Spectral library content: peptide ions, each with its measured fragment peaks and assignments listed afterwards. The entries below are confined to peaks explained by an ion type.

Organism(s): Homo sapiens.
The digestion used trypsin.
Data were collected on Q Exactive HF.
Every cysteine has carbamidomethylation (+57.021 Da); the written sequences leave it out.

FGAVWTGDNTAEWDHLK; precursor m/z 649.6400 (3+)
147.1127 13 y1
159.0769 4 TG internal
159.0911 49 imm(W)
173.0914 3 TA internal
177.1021 20 a2
187.0874 5 b2-18
205.0967 100 b2
228.1337 10 GAV internal
251.1507 8 HL internal
253.0940 6 DH internal
258.1586 6 VW-28 internal
260.1386 7 WT-28 internal
260.1961 8 y2
276.1335 79 b3
286.1551 7 VW internal
288.1326 6 WT internal
347.2075 22 a4
375.2014 10 b4
388.1442 6 TGDN internal
397.2551 25 y3
512.2836 16 y4
698.3593 21 y5
809.3982 3 y6-18
827.4014 24 y6
880.4318 3 y7-18
898.4382 25 y7
999.4894 13 y8
1113.5282 9 y9
1228.5468 3 y10
1285.5778 24 y11
1386.6190 16 y12
Probability correct: 99%

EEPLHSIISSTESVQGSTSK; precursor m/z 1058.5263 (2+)
147.1132 20 y1
225.0971 9 HS internal
234.1442 17 y2
259.0929 20 b2
335.1930 25 y3
338.1382 8 b3-18
338.1820 8 LHS internal
348.2011 22 PLH internal
356.1446 9 b3
422.2218 8 y4
435.2367 7 PLHS internal
479.2472 57 y5
548.3180 10 PLHSI internal
578.2899 27 a5
588.2753 21 b5-18
589.2905 9 y6-18
590.2793 19 y6-17
606.2907 34 b5
607.3048 52 y6
675.3061 30 b6-18
693.3218 34 b6
706.3672 19 y7
778.4078 10 a7
788.4042 33 b7-18
793.4092 39 y8
806.4002 27 b7
824.4102 9 y16^2
901.4813 9 b8-18
919.4836 24 b8
922.4472 18 y9
929.4740 10 y18^2
1023.4976 22 y10
1050.0117 9 precursor-17^2
1110.5277 29 y11
1197.5596 100 y12
1310.6416 91 y13
1423.7302 48 y14
1492.7415 10 y15-18
1510.7598 81 y15
1637.7869 7 b15
Probability correct: 99%

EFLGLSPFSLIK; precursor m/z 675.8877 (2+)
147.1131 47 y1
249.1234 100 a2
258.1450 20 GLS internal
259.1070 12 b2-18
260.1967 28 y2
277.1184 53 b2
372.1914 43 b3-18
429.2123 21 b4-18
704.4325 56 y6
791.4741 58 y7
904.5397 20 y8
961.5730 71 y9
1074.6499 35 y10
Probability correct: 99%